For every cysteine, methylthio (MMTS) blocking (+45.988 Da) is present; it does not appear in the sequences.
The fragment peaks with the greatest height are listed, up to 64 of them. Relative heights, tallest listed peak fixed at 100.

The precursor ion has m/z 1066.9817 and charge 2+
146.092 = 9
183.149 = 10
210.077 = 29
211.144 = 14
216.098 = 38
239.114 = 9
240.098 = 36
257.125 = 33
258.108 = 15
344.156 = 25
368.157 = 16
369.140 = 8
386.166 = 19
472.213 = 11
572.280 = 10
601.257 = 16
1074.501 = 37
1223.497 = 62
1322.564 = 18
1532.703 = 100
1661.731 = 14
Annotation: 572.280 y4 | 1074.501 y8 | 1223.497 y9 | 1322.564 y10 | 1532.703 y12 | 1661.731 y13 | 216.098 b2 | 344.156 b3 | 472.213 b4 | 601.257 b5 | 183.149 int PL-CO | 211.144 int PL | 240.098 int QE-H2O | 257.125 int QQ | 258.108 int QE | 368.157 int QQE-H2O | 386.166 int QQE
First choice: SQQQEPLVCPNYQSYFR, 0.99
Modified residues: only the fixed ones; Chemical formula: C93H137N25O29S2; Bond coverage: 8 of 16

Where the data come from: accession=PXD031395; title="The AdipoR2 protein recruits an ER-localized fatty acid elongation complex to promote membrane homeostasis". Species listed for the study: Caenorhabditis elegans and Homo sapiens. Cleaved with trypsin. The peptide ions were fragmented by HCD.